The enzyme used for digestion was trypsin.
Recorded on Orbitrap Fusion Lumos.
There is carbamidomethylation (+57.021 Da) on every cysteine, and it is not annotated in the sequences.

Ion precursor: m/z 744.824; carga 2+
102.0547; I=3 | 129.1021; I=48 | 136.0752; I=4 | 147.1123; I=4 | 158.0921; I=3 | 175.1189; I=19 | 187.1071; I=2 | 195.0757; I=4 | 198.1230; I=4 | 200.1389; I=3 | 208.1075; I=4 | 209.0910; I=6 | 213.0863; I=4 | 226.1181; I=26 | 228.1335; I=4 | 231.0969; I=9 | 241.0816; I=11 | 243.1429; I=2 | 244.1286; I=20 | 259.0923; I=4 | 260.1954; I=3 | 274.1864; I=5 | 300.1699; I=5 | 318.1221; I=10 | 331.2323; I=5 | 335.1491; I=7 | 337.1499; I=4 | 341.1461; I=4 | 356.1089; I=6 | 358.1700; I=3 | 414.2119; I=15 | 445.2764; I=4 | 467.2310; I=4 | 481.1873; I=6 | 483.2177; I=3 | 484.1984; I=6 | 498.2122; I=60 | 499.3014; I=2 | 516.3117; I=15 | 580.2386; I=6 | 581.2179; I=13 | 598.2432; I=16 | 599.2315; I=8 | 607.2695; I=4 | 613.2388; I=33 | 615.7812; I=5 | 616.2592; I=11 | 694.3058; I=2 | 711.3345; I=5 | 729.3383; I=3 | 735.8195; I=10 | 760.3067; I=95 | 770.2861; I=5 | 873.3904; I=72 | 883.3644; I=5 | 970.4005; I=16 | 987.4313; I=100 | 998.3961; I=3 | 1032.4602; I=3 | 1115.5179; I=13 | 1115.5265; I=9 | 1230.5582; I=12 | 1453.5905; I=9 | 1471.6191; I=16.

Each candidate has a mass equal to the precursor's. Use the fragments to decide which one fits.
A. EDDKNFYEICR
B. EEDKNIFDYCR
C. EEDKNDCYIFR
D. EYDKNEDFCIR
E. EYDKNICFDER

B; EEDKNIFDYCR. The matched b and y ions number 2 for A, 13 for B, 8 for C, 1 for D and 1 for E.

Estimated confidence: 0.99
Fragment matches: y7 987.4313, y5 760.3067, y6 873.3904, y3 498.2122, y4 613.2388, internal DK 244.1286, y1 175.1189, b5-H2O 598.2432, y7-NH3 970.4005, y9 1230.5582, b2-H2O 241.0816, b5 616.2592, y2-NH3 318.1221, precursor-H2O++ 735.8195, a2 231.0969, y8 1115.5265, b5-NH3 599.2315, y2 335.1491, b4-H2O 484.1984, y3-NH3 481.1873, b3-H2O 356.1089, y9++ 615.7812, b6-H2O 711.3345, b2 259.0923, internal NI 228.1335, immonium Y 136.0752, y9-NH3++ 607.2695, b6 729.3383, internal DKN 358.1700, internal NI-CO 200.1389, a1 102.0547, y1-NH3 158.0921, internal KN 243.1429